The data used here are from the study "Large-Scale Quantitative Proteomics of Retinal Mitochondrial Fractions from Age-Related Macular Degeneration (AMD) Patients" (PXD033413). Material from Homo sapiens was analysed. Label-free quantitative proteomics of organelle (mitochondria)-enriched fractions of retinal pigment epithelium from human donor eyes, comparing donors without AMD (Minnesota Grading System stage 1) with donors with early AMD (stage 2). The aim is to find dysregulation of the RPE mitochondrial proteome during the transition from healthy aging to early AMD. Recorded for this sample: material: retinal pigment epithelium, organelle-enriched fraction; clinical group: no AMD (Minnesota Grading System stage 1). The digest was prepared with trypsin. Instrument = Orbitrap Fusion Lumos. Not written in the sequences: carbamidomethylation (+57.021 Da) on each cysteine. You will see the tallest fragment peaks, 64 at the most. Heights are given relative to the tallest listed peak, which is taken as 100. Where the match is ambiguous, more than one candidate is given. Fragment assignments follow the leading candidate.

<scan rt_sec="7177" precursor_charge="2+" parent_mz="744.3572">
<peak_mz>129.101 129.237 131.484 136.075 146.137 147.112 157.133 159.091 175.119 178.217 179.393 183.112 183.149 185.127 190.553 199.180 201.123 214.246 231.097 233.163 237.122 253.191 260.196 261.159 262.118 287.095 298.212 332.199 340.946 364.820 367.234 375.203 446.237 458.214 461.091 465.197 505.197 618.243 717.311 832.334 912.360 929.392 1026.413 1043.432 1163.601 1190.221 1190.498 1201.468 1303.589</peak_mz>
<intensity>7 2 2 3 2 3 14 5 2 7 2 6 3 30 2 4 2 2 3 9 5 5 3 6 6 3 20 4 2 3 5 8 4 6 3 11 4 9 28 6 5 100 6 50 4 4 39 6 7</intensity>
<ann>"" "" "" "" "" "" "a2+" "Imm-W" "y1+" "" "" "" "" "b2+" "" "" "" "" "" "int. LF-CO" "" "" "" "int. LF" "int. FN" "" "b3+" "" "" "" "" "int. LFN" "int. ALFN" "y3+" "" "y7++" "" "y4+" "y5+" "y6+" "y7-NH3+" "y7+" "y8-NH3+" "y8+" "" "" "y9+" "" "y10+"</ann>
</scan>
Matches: {"LALFNPDVCWD(-18.01)R": 0.85}
Modified residues: dehydration on D11 | Chemical formula: C68H98N18O18S | Mass error: -1.9 ppm | Matched intensity: 78% | Cleavages seen: 9 of 11 | Protein match: Cytochrome c oxidase subunit NDUFA4 (NDUFA4, O00483) | Position in protein: 36-47